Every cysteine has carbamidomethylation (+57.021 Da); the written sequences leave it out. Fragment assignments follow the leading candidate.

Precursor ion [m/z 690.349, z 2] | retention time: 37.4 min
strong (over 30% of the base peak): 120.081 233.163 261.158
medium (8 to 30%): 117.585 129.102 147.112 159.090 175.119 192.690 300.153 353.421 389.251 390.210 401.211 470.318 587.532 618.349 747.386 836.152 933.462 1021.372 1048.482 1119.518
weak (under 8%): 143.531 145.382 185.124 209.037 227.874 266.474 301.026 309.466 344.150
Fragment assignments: F immonium (120.081), y1-H2O (129.102), y1 (147.112), W immonium (159.090), a2 (233.163), b2 (261.158), internal-LAD (300.153), y3 (389.251), y5 (618.349), y6 (747.386), y7 (933.462), y8 (1048.482), y9 (1119.518)
ID: FLADWETQNKK, 99%
Modifications: none
Formula: C63H94N16O19
Share of listed intensity explained: 68%
Protein: Probable transaldolase (tal, A0A0K2G788)
Taxon: Nitrospira moscoviensis
Observed mass: 1378.683 Da
Order not fixed by the main ion series: F1-L2, T7-Q8, N9-K10

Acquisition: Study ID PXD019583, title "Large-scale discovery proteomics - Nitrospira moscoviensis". Origin (species): Nitrospira moscoviensis. Peptides were produced with trypsin as the protease. Tandem mass spectra were obtained on Q Exactive.